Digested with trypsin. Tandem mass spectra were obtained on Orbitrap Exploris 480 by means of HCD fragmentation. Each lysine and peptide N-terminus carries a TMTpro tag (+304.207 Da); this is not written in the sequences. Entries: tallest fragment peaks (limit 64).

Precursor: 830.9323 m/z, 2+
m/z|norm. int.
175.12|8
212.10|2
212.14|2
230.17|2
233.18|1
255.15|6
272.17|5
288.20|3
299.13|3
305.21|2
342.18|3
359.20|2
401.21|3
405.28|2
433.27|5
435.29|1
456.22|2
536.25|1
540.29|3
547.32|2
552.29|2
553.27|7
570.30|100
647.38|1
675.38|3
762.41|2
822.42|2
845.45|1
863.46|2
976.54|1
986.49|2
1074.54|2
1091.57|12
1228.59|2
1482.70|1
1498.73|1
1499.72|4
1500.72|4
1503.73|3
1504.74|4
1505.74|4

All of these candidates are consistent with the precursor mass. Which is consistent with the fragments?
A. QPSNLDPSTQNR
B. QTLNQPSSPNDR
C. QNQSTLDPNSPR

(C)

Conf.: confident
Peaks accounted for: 570.30 -> y5 | 1091.57 -> b7 | 175.12 -> y1 | 553.27 -> y5-NH3 | 255.15 -> y2-NH3 | 433.27 -> b1 | 272.17 -> y2 | 675.38 -> b3 | 299.13 -> int(PNS) | 342.18 -> y3-NH3 | 1074.54 -> b7-NH3 | 547.32 -> b2 | 305.21 -> intact tag | 863.46 -> b5 | 405.28 -> a1 | 762.41 -> b4 | 986.49 -> y9 | 1228.59 -> y11 | 552.29 -> y5-H2O | 359.20 -> y3 | 212.10 -> int(PN) | 456.22 -> y4-NH3 | 822.42 -> precursor-NH3++ | 976.54 -> b6 | 647.38 -> a3 | 845.45 -> b5-H2O